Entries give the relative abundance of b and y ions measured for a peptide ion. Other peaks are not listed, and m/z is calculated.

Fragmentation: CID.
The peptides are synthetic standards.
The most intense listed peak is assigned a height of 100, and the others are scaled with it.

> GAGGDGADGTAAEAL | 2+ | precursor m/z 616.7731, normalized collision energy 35
203.139 23 y2+
332.182 15 y3+
358.136 4 b5+
403.219 12 y4+
415.157 12 b6+
474.256 19 y5+
486.194 77 b7+
575.304 4 y6+
601.221 12 b8+
632.325 12 y7+
747.352 19 y8+
759.290 19 b10+
830.328 19 b11+
875.411 4 y10+
901.365 31 b12+
1030.407 100 b13+
1101.444 62 b14+

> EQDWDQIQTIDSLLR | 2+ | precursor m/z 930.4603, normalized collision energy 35
288.203 4 y2+
373.135 1 b3+
401.287 5 y3+
488.319 34 y4+
559.215 3 b4+
603.346 97 y5+
674.242 4 b5+
716.430 26 y6+
744.396 6 y12++
802.300 12 b6+
817.478 77 y7+
865.939 2 y14++
915.384 24 b7+
945.536 100 y8+
1043.443 13 b8+
1058.620 48 y9+
1144.491 4 b9+
1186.679 30 y10+
1257.575 15 b10+
1301.706 47 y11+
1372.602 8 b11+
1459.634 2 b12+
1487.785 7 y12+
1572.718 2 b13+
1602.812 12 y13+
1685.802 5 b14+

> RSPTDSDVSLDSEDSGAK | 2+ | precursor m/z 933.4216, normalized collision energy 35
275.171 2 y3+
362.203 34 y4+
442.241 4 b4+
477.230 13 y5+
529.759 2 b10++
557.268 100 b5+
587.273 1 b11++
606.273 5 y6+
630.789 2 b12++
644.300 4 b6+
693.305 76 y7+
695.310 3 b13++
759.327 84 b7+
796.340 3 b15++
808.332 23 y8+
858.395 32 b8+
860.369 2 b17++
921.416 9 y9+
945.427 8 b9+
1008.448 27 y10+
1058.511 20 b10+
1107.516 63 y11+
1173.538 85 b11+
1222.543 5 y12+
1260.570 5 b12+
1309.575 91 y13+
1389.613 16 b13+
1424.602 2 y14+
1504.640 54 b14+
1591.672 5 b15+
1622.703 7 y16+
1648.693 5 b16+
1709.735 5 y17+
1719.730 12 b17+

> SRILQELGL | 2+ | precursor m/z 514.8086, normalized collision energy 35
189.123 38 y2+
244.140 5 b2+
302.207 10 y3+
357.224 4 b3+
364.208 4 b6++
420.751 36 b7++
431.250 25 y4+
449.261 100 b8++
470.309 28 b4+
471.293 8 y8++
559.309 17 y5+
598.367 36 b5+
672.393 3 y6+
727.410 27 b6+
785.477 8 y7+
840.494 100 b7+
897.515 45 b8+

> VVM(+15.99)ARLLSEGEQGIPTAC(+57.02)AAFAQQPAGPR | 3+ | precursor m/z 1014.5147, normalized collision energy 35
329.193 3 y3+
400.230 1 y4+
497.283 58 y5+
573.318 3 b5+
601.316 1 b11++
625.342 30 y6+
637.309 3 y12++
665.345 4 b12++
672.828 2 y13++
686.402 3 b6+
693.856 32 b13++
750.398 32 b14++
753.400 32 y7+
771.878 88 y15++
798.924 2 b15++
799.486 11 b7+
824.437 31 y8+
828.420 5 y16++
849.448 2 b16++
856.930 5 y17++
884.967 6 b17++
886.518 6 b8+
920.960 3 y18++
964.982 3 b18++
971.506 31 y9+
985.481 3 y19++
1000.501 9 b19++
1036.019 7 b20++
1042.543 16 y10+
1072.582 2 b10+
1078.513 2 y21++
1109.553 28 b21++
1113.580 8 y11+
1122.029 6 y22++
1145.072 28 b22++
1201.625 10 b11+
1209.101 28 b23++
1273.611 100 y12+
1321.657 2 b25++
1329.683 7 b12+
1344.648 4 y13+
1348.682 2 y26++
1357.175 9 b26++
1385.686 9 b27++
1386.705 15 b13+
1499.789 55 b14+
1542.748 33 y15+
1768.926 2 b17+

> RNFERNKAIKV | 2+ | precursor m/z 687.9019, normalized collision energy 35
246.181 2 y2+
359.265 2 y3+
418.220 3 b3+
430.302 2 y4+
473.254 6 b7++
508.773 5 b8++
547.262 14 b4+
552.830 2 y9++
558.397 4 y5+
565.315 13 b9++
609.851 7 y10++
629.362 100 b10++
672.440 3 y6+
703.363 2 b5+
817.406 2 b6+
828.541 11 y7+
945.501 2 b7+
957.584 2 y8+
1104.652 2 y9+
1218.695 5 y10+

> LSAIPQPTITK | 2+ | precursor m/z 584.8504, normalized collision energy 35
272.160 11 b3+
385.245 24 b4+
392.732 8 y7++
449.274 2 y8++
559.345 3 y5+
610.356 1 b6+
784.456 100 y7+
897.540 2 y8+
921.540 1 b9+
968.578 4 y9+

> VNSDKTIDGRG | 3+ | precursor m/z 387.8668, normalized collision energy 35
202.598 2 y4++
214.119 18 b2+
259.140 4 y5++
289.162 7 y3+
301.151 4 b3+
309.664 7 y6++
373.711 9 y7++
379.706 3 b7++
404.189 26 y4+
431.225 6 y8++
437.219 2 b8++
465.730 10 b9++
474.741 100 y9++
517.273 3 y5+
531.762 74 y10++
544.273 2 b5+
618.321 2 y6+
645.320 2 b6+

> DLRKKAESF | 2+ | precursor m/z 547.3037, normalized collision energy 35
166.086 1 y1+
253.118 6 y2+
385.219 2 b3+
421.248 11 b7++
433.248 2 y7++
464.764 15 b8++
489.790 100 y8++
513.314 3 b4+
581.293 3 y5+
641.409 7 b5+
709.388 2 y6+
712.446 3 b6+
841.489 5 b7+

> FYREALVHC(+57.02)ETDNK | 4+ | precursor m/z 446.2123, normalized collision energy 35
147.113 1 y1+
261.156 28 y2+
298.645 3 b4++
311.139 3 b2+
334.164 4 b5++
339.515 3 b8+++
372.510 3 y9+++
376.183 1 y3+
383.655 10 y6++
390.706 4 b6++
392.859 3 b9+++
435.873 3 b10+++
439.203 3 y11+++
440.240 6 b7++
452.185 4 y7++
467.240 2 b3+
469.556 4 b11+++
477.230 3 y4+
491.237 41 y12+++
501.719 15 y8++
508.769 33 b8++
545.912 100 b13+++
558.261 11 y9++
588.785 2 b9++
593.780 5 y10++
596.283 2 b4+
606.273 8 y5+
653.306 13 b10++
667.320 4 b5+
703.830 9 b11++
761.343 3 b12++
766.304 3 y6+
879.472 2 b7+

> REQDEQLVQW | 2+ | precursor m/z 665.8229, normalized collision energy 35
205.097 5 y1+
333.156 34 y2+
414.210 1 b3+
432.224 8 y3+
450.215 12 b7++
499.749 44 b8++
529.237 2 b4+
545.308 6 y4+
563.778 47 b9++
658.279 4 b5+
786.338 11 b6+
899.422 27 b7+
998.490 100 b8+
1126.549 30 b9+

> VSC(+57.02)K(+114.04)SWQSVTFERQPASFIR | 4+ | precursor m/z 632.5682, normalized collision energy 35
345.700 3 y6++
417.560 4 y10+++
431.697 4 b6++
451.242 2 y11+++
484.265 2 y12+++
487.780 6 y8++
495.727 7 b7++
513.276 1 y13+++
522.303 6 y4+
539.243 5 b8++
552.301 6 y9++
555.962 2 y14+++
570.607 3 b13+++
589.276 11 b4+
593.341 1 y5+
613.293 9 b14+++
617.988 6 y15+++
625.836 10 y10++
645.644 1 b15+++
646.999 2 y16+++
669.323 2 b16+++
676.308 100 b5+
690.393 5 y6+
712.835 1 b11++
725.894 13 y12++
727.711 6 y17+++
747.357 1 b18+++
769.410 29 y13++
777.356 2 b12++
810.066 7 y19+++
818.452 2 y7+
833.439 6 y14++
855.407 1 b13++
862.388 4 b6+
919.436 2 b14++
990.446 2 b7+

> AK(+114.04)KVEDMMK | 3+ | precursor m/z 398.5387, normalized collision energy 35
147.113 11 y1+
157.595 2 b2++
221.642 2 b3++
262.614 6 y4++
271.176 13 b4++
278.153 5 y2+
314.182 10 b2+
327.135 6 y5++
335.698 13 b5++
376.669 23 y6++
393.211 24 b6++
409.194 21 y3+
440.717 32 y7++
442.277 9 b3+
458.731 18 b7++
524.221 43 y4+
541.346 100 b4+
561.786 10 y8++
653.263 21 y5+
670.388 2 b5+
752.332 5 y6+
880.427 6 y7+
916.456 3 b7+